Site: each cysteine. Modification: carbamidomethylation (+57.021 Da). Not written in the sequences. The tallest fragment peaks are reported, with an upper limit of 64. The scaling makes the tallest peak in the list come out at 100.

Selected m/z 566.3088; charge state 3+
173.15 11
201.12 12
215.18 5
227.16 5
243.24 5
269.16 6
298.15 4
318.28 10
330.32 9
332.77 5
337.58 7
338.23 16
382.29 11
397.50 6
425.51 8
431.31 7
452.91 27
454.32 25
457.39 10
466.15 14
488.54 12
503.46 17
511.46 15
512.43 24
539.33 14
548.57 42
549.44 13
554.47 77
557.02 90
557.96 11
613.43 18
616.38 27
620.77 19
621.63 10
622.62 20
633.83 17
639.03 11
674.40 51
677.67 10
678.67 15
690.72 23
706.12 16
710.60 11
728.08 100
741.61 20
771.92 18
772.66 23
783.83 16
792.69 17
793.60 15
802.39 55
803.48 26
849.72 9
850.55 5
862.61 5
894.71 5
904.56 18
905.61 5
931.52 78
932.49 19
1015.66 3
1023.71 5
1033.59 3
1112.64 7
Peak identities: 269.16 [y2]; 382.29 [y3]; 511.46 [y4]; 674.40 [y5]; 904.56 [y7]; 452.91 [y7++]; 1033.59 [y8]; 622.62 [y10++]; 454.32 [b4]; 332.77 [b6++]; 397.50 [b7++]; 894.71 [b8]; 1023.71 [b9]; 512.43 [b9++]; 1015.66 [y8-H2O]; 1112.64 [y9-H2O]; 557.02 [y9-H2O++]; 503.46 [b9-H2O++]; 706.12 [b12-H2O++]; 771.92 [b13++ or y13-H2O++]; 905.61 [y7 isotope]
Proposed sequence: K(+8.01)FGILPETEYEINK(+8.01)
ID confidence: 99%
Other contenders: nothing close
Molecular formula: C66[13C]12H121N13[15N]4O24
Theoretical neutral mass: 1695.9054 Da
Error: -0.5 ppm
Matched intensity: 31%
Bond coverage: 8 of 13
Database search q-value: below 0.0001
Order not shown by the fragments: K1-I4, L5-P6, N13-K14

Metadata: Species: Staphylococcus aureus subsp. aureus str. Newman. Experimental condition: strain: Newman; material: cells; medium: chemically defined medium without methionine; treatment: methionine addition after methionine deprivation; dose: 10 mM methionine. Protein cleavage by trypsin. MS2 resolution: low (0.5 m/z tolerance).